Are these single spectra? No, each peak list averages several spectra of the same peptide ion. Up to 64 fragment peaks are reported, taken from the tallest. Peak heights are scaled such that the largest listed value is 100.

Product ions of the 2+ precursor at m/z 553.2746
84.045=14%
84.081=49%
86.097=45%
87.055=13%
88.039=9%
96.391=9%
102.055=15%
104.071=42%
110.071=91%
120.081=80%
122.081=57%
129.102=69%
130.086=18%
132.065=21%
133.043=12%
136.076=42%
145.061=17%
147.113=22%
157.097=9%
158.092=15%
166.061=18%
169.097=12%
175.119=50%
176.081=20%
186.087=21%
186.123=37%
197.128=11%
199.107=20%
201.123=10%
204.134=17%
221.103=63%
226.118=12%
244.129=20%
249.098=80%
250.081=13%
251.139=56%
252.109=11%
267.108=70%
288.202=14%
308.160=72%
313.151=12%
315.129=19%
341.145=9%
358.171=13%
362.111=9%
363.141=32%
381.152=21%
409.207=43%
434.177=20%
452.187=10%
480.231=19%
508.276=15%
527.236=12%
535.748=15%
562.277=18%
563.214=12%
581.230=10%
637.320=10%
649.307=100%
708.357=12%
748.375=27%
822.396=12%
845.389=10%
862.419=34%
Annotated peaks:
* 175.119 = y1 +R
* 288.202 = y2 +I
* 562.277 = y4 +NC(cam)
* 649.307 = y5 +S
* 748.375 = y6 +V
* 862.419 = y7 +N
* 145.061 = b2 +SG
* 244.129 = b3 +V
* 358.171 = b4 +N
* 158.092 = y1-NH3
* 845.389 = y7-NH3
* 226.118 = b3-H2O
* 341.145 = b4-NH3
* 362.111 = internal-SNC(cam)
* 86.097 = imm. L/I
* 87.055 = imm. N
* 133.043 = imm. C(cam)
Putative peptide: SGVNVSNC(cam)IR - high
Elemental formula: C43H76N16O16S
Bonds covered: 7 of 9
Order not fixed by the main ion series: S1-G2, N7-C8

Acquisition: In terms of species, the sample is from Escherichia coli. Fragmentation = HCD.